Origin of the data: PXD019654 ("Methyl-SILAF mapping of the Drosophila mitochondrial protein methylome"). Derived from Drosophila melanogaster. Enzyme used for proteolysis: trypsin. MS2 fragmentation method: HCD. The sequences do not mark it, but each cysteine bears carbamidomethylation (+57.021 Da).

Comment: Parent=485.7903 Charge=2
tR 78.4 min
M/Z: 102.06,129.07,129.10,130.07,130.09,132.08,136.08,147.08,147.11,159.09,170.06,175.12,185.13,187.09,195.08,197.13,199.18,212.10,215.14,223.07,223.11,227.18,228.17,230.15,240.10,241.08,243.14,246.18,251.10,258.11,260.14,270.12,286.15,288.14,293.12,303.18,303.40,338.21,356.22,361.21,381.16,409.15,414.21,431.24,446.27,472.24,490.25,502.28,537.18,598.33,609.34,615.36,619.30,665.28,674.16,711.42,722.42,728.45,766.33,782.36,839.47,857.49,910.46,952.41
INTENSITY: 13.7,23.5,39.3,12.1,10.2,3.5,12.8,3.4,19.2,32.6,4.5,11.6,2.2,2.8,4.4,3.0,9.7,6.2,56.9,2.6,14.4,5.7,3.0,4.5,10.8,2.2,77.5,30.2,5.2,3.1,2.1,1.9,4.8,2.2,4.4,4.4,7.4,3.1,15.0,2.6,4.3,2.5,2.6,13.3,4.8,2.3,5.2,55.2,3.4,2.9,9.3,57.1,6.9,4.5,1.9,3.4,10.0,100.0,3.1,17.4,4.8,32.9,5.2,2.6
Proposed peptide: IELLAQQR, 0.99
Chemical formula: C42H75N13O13
Precursor error: +5.5 ppm
Explained intensity: 57%
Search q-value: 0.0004
Taxon: Drosophila melanogaster
Order not fixed by the main ion series: none
Interpreted peaks:
102.06: Imm-E
175.12: y1
185.13: int(LA)
199.18: int(LL-CO)
215.14: a2
227.18: int(LL)
243.14: b2
286.15: y2-NH3
303.18: y2
338.21: b3-H2O
356.22: b3
414.21: y3-NH3
431.24: y3
502.28: y4
598.33: y5-NH3
615.36: y5
711.42: y6-NH3
728.45: y6
839.47: y7-H2O
857.49: y7
Probable second peptide in the scan: EQWTKYEEDVK (3+), giving y1 147.11, y2 246.18, b2 258.11, y3 361.21, y4 490.25, y5 619.30, y6 782.36, y7 910.46